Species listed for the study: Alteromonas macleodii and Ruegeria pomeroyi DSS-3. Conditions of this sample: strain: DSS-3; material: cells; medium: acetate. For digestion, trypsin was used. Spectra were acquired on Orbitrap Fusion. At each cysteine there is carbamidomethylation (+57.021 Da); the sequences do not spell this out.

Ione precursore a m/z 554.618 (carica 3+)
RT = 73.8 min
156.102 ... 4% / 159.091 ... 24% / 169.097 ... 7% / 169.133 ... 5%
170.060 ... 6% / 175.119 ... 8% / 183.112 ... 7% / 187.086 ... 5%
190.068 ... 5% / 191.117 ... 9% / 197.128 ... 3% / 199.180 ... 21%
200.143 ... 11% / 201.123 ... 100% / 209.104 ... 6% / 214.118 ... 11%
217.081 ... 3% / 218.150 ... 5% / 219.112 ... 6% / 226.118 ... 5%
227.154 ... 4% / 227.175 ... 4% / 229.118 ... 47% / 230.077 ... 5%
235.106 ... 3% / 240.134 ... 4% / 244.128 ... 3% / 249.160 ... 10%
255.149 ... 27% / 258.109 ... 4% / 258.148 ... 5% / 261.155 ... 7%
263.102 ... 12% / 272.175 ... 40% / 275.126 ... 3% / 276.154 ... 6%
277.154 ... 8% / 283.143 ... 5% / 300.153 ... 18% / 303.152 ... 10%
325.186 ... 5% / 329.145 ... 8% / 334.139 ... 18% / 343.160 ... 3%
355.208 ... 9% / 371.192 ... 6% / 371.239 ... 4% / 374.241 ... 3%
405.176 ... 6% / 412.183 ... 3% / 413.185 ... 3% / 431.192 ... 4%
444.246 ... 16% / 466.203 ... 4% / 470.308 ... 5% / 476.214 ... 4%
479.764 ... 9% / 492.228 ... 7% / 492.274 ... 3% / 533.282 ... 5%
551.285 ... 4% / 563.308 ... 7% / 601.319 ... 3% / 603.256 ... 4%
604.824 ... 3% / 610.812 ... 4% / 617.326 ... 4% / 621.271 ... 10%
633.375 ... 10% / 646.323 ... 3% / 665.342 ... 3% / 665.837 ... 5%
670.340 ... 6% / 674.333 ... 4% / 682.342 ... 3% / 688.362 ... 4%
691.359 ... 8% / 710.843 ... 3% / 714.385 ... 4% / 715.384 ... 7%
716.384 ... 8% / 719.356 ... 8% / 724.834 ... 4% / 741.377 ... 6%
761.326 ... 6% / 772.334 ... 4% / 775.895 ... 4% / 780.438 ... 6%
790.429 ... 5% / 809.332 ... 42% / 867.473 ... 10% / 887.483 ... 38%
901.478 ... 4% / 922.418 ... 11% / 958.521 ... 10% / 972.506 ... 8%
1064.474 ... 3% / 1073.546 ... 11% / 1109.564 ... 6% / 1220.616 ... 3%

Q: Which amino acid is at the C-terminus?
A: K, lysine.

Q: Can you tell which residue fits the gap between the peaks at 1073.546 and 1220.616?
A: Peak-to-peak difference 147.070; matches phenylalanine (F), residue mass 147.068.

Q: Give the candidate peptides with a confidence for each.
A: DLAAAFDAPVQAHHAK
Probability correct: 99%

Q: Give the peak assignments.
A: a2 = 201.123 | int AAA = 214.118 | y2 = 218.150 | b2 = 229.118 | b3 = 300.153 | int PVQ = 325.186 | int AFD = 334.139 | y3 = 355.208 | b4 = 371.192 | int AAFD = 405.176 | int FDAP = 431.192 | y8++ = 444.246 | y9++ = 479.764 | int PVQAH = 533.282 | y5 = 563.308 | y11++ = 610.812 | y12++ = 646.323 | int PVQAHH = 670.340 | y6-NH3 = 674.333 | y6 = 691.359 | y7 = 790.429 | y8 = 887.483 | y9 = 958.521 | y10 = 1073.546 | y11 = 1220.616
Another precursor seems to contribute: LLNDVHANVANELNK [z=3] - b2 = 227.175 | y2 = 261.155 | y3 = 374.241 | y5 = 617.326 | y6 = 688.362 | y8 = 901.478 | y9 = 972.506 | y10 = 1109.564